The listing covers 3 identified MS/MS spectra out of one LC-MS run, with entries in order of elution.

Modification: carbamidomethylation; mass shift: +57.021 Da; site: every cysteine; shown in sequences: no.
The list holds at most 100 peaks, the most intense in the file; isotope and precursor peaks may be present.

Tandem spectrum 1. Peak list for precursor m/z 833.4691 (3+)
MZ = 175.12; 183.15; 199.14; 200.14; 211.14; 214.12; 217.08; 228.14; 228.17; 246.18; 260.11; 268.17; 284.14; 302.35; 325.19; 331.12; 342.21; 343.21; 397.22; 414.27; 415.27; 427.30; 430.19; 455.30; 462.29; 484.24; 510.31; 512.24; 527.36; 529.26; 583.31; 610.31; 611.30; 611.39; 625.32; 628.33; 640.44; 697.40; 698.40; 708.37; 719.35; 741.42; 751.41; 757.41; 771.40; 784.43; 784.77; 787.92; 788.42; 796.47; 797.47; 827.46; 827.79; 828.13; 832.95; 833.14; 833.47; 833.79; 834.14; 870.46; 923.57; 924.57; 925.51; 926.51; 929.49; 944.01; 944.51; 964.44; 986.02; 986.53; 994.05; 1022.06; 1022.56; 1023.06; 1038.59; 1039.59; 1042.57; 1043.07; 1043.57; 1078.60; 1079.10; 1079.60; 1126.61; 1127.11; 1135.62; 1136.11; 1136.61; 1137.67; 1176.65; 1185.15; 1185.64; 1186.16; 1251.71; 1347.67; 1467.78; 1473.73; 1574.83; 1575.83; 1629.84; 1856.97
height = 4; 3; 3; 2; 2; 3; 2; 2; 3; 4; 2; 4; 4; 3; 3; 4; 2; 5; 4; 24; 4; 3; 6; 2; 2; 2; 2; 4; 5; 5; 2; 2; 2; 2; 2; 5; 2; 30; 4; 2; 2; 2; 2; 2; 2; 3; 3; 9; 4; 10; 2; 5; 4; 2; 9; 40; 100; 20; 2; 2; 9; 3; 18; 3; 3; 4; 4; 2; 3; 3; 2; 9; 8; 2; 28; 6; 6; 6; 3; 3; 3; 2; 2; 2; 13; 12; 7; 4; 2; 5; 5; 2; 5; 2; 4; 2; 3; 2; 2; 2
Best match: KVNLGVGAYRDESGKPWILPAVK via the M+1 peak
Est. probability: 0.99
Lower-ranked matches: none
Formula: C115H185N31O31 | Share of listed intensity explained: 59% | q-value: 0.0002
Labelled peaks:
parent+++ 13C 833.47
parent+++ 833.14
y4 414.27
y21++ 1135.62
y21++ 13C 1136.11
y8 923.57
b15++ 787.92
y19++ 1022.06
y19++ 13C 1022.56
y21++ 13C2 1136.61
b19++ 1042.57
b19++ 13C 1043.07
y22++ 1185.15
parent-NH3+++ 827.46
y5 527.36
y17++ 944.01
internal-PAV 268.17
b15++ 13C 788.42
y17++ 13C 944.51
internal-PWI 397.22
parent-NH3+++ 13C 827.79
y2 246.18
y4 13C 415.27
b2 228.17
y8 13C 924.57
b18++ 986.02
y20++ 1078.60
a4 427.30
b18++ 13C 986.53
b19++ 13C2 1043.57
internal-GVG 214.12
b15 1574.83
y20++ 13C 1079.10
b3-NH3 325.19
b17++ 929.49
b21++ 1126.61
b21++ 13C 1127.11
y19++ 13C2 1023.06
y22-NH3++ 1176.65
b4 455.30
y8++ 462.29
internal-PWIL 510.31
b6 611.39
parent-NH3+++ 13C2 828.13
internal-VGA 228.14
y6 640.44
b3 342.21
y20++ 13C2 1079.60
b15 13C 1575.83
b2-NH3 211.14

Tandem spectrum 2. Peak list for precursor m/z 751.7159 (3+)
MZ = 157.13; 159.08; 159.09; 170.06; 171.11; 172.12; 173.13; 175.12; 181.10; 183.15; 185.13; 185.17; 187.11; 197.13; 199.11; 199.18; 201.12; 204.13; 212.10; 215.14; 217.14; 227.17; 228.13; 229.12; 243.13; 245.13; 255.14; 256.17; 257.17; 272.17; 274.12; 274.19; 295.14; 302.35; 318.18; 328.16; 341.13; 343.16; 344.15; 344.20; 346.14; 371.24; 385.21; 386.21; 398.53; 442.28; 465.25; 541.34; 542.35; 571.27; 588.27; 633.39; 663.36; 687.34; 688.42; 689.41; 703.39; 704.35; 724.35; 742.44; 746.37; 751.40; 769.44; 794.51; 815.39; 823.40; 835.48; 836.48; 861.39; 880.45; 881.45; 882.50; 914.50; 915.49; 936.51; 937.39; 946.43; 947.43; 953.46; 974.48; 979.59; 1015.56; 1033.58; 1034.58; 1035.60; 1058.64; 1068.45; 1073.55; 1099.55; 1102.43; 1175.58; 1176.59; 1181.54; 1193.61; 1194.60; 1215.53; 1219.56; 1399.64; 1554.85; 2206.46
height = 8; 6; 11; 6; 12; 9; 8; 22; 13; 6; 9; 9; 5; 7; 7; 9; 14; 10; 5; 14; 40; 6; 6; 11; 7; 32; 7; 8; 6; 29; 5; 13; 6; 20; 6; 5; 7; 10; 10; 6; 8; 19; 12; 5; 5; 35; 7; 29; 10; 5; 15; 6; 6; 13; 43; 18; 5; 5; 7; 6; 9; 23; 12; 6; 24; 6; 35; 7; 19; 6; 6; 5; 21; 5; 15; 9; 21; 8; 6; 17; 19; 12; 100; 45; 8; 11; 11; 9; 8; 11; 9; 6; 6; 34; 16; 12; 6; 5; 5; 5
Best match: MLVEDVQMLCPTFFVAVPR via the M+1 peak
Est. probability: 0.99
Lower-ranked matches: none
Formula: C102H162N24O27S3 | Share of listed intensity explained: 57% | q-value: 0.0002
Labelled peaks:
y9 1033.58
y9 13C 1034.58
y6 688.42
a2 217.14
y7 835.48
y4 442.28
y10 1193.61
b2 245.13
y5 541.34
y2 272.17
b7 815.39
y1 175.12
b8 946.43
y3 371.24
y10 13C 1194.60
b5 588.27
internal-VE-CO 201.12
internal-PT-H2O 181.10
b6 687.34
internal-VA 171.11
y9-H2O 1015.56
internal-VE 229.12
internal-VED 344.15
y5 13C 542.35
internal-DVQ 343.16
b8 13C 947.43
internal-VP 197.13
internal-FFVA 465.25
y7 13C 836.48
internal-PT 199.11
y2-NH3 255.14
b3 344.20
b10 1219.56
internal-FF 295.14
y15-H2O++ 881.45
internal-VQ 228.13
internal-FVA 318.18
internal-LC 274.12
b12-H2O 1399.64

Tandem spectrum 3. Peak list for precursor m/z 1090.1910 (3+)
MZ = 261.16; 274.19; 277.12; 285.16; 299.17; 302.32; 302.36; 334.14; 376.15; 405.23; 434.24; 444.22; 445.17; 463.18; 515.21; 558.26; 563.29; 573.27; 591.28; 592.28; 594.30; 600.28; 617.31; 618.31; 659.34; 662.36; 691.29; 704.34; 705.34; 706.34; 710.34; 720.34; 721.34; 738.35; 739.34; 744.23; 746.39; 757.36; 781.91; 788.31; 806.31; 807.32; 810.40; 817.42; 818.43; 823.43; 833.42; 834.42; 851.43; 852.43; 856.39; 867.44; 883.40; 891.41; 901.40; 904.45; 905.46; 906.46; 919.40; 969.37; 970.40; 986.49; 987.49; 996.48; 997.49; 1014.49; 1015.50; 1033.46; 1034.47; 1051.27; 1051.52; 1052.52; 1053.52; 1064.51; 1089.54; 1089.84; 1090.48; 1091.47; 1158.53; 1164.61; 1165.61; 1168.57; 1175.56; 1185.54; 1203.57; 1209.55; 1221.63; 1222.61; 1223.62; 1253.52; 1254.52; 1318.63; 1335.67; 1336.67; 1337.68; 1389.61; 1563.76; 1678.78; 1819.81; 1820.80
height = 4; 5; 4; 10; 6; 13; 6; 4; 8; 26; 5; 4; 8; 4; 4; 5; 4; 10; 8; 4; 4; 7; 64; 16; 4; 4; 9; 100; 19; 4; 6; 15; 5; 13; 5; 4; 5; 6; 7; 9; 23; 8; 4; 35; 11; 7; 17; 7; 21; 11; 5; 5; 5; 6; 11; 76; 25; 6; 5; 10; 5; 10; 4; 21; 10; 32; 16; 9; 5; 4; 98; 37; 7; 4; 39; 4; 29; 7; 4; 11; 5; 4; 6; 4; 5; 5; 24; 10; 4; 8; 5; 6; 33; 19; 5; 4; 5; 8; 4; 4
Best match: SGIGFEFLYPDYSIDDINGLFSLSPDMVR via the M+1 peak
Est. probability: 0.99
Lower-ranked matches: none
Formula: C150H219N33O47S | Share of listed intensity explained: 70% | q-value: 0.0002
Labelled peaks:
y6 704.34
y9 1051.52
y8 904.45
y5 617.31
y9 13C 1052.52
y7 817.42
y12 1335.67
b9 1014.49
y3 405.23
y8 13C 905.46
y11 1221.63
b8 851.43
b9-H2O 996.48
y12 13C 1336.67
y6 13C 705.34
b8-H2O 833.42
b9 13C 1015.50
y5 13C 618.31
b7-H2O 720.34
b7 738.35
y7 13C 818.43
y10 1164.61
b9-H2O 13C 997.49
b6-H2O 573.27
internal-ING 285.16
internal-PDYSID 691.29
b6 591.28
internal-YPD 376.15
y15 1678.78
b8-H2O 13C 834.42
a8 823.43
y5-NH3 600.28
y8 13C2 906.46
y12-NH3 1318.63
y2 274.19
y12 13C2 1337.68
b7-H2O 13C 721.34
y14 1563.76
y10 13C 1165.61
b12 1389.61
internal-PDYS 463.18
y12-H2O++ 659.34
internal-FE 277.12
b16 13C 1820.80
b5-H2O 444.22
b16 1819.81
internal-GFE 334.14
internal-FL 261.16

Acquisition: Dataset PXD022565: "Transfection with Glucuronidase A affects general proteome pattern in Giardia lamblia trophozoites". The sample was taken from Giardia duodenalis assemblage B. Recorded for this sample: strain: WBC6; material: trophozoites; genotype: wild type (untransfected); medium: modified TYI-S-33. The protease here was trypsin. Instrument: Q Exactive HF; fragmentation: HCD.